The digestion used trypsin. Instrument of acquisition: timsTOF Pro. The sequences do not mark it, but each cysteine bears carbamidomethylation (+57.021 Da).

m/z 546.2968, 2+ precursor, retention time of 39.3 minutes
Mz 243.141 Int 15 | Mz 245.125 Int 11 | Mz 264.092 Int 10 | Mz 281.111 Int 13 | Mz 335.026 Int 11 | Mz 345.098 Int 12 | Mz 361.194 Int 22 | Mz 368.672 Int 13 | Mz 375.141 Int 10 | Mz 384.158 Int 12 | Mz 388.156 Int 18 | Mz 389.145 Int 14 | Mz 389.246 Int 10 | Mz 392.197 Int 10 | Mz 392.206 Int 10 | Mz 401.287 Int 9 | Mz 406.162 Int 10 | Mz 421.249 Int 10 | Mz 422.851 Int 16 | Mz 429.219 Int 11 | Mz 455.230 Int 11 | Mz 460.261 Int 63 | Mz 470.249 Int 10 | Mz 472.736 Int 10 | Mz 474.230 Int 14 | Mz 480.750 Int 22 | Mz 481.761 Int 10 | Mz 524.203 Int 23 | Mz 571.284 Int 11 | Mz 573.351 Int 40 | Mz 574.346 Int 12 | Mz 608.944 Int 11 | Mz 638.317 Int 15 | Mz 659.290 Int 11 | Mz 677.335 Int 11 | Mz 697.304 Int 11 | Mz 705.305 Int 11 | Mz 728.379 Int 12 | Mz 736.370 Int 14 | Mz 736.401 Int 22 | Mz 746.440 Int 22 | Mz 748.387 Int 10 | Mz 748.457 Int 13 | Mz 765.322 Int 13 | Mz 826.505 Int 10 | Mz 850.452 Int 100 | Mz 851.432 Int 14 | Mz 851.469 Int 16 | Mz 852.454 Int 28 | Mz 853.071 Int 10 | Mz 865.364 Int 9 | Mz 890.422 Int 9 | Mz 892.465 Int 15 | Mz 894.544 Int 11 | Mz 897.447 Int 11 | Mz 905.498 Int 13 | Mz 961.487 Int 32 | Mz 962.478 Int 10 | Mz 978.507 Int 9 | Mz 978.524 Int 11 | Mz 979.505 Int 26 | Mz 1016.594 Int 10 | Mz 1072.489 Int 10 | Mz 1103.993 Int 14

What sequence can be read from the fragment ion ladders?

The precursor ion at m/z 546.2968 carries charge 2+, so its neutral mass is 1090.579 Da.

y series | from C-terminus | start H2O + H+ (19.018):
y2 361.194: +342.176 = tentatively R + W, order unknown
y3 460.261: +99.067 = V
y4 573.351: +113.090 = L/I
y5 736.401: +163.050 = Y
y6 850.452: +114.051 = N
y7 978.524: +128.072 = Q
Intact peptide (MH+) less the final y ion: 113.06 = L/I

Together the steps give LQNYLV<342.176>, with each open stretch written as its mass. Each L may be isoleucine.

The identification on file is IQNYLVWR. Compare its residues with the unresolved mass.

342.176 Da is WR, whose residues add up to 342.180.
The whole peptide comes to 1090.592 Da, against 1090.579 measured.

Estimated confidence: 0.99
Annotation: 361.19 is y2, 460.26 is y3, 573.35 is y4, 736.40 is y5, 850.45 is y6, 961.49 is y7-17, 978.52 is y7